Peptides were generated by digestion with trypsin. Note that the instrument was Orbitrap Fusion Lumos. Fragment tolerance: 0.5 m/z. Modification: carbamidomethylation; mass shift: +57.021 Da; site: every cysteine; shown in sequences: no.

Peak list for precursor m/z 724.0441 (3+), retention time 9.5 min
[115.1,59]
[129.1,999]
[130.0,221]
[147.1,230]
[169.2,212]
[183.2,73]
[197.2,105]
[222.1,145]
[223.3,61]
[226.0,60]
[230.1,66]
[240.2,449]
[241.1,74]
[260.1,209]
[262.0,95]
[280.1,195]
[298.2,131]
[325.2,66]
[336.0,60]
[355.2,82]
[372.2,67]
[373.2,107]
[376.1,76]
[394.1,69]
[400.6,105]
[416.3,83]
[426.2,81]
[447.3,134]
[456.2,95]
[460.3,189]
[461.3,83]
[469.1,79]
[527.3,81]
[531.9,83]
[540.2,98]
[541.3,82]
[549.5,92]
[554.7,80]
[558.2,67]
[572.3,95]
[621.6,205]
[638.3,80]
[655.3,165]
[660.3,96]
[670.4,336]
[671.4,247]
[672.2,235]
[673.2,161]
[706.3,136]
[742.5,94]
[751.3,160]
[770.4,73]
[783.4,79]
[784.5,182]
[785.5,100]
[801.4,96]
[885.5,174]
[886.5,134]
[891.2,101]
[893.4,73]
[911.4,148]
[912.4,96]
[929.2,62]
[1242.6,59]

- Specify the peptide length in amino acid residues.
  Its length is 19 residues.

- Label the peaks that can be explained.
  - y1-H2O, 129.1
- y1, 147.1
- a2, 230.1
- b2-H2O, 240.2
- y2, 260.1
- b3-NH3 or y3-H2O, 355.2
- b3, 372.2
- y3, 373.2
- y4, 460.3
- b4-H2O, 469.1
- y11(2+), 621.6
- b6-H2O, 655.3
- y6, 670.4
- b13(2+), 751.3
- b7-H2O, 783.4
- y7, 784.5
- y7 isotope, 785.5
- b7, 801.4
- y8, 885.5
- b8-H2O, 911.4
- b8-H2O isotope, 912.4

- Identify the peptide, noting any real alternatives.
  EKNDGEKQPVCTNPLSILK (0.99)

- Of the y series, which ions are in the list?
  y1, y2, y3, y4, y6, y7, y8 and y11.

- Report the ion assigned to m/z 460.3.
  Peak m/z 460.3 -> y4: the last 4 residues (SILK), charge 1+.